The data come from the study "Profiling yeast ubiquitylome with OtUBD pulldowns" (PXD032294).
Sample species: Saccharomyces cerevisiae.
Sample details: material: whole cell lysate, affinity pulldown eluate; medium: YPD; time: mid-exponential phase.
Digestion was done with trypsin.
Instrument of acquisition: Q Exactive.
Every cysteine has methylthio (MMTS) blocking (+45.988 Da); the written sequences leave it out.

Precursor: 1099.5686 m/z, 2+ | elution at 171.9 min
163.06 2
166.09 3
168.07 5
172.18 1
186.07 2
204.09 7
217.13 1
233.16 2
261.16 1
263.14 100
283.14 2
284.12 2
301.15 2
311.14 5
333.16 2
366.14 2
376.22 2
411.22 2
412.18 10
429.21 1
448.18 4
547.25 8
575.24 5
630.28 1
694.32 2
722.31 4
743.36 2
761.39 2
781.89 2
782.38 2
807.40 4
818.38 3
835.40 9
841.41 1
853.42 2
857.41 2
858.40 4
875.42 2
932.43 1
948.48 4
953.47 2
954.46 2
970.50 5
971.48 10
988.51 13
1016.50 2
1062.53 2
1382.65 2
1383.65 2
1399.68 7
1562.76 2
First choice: FGQDVTLNLPEGQYFLIPF - probable, 90%
PTMs: none; Elemental formula: C106H152N22O29; Calculated monoisotopic mass: 2197.1096 Da; Error: +6.0 ppm; Cleavages seen: 11 of 18; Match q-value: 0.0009; Order taken from the database: F1-Q3, T6-L7, P10-Q13, F15-L16
Ions assigned:
166.09: y1
233.16: int FL-CO
261.16: int FL
263.14: y2
283.14: int YF-CO
284.12: int PEG
311.14: int YF
333.16: b3
376.22: y3
412.18: int PEGQ
448.18: b4
547.25: b5
575.24: int PEGQY
630.28: b6-H2O
722.31: int PEGQYF
743.36: b7-H2O
761.39: b7
857.41: b8-H2O
858.40: b8-NH3
875.42: b8
970.50: b9-H2O
971.48: b9-NH3
988.51: b9
1382.65: b13-NH3
1383.65: b13-NH3 iso1
1399.68: b13
1562.76: b14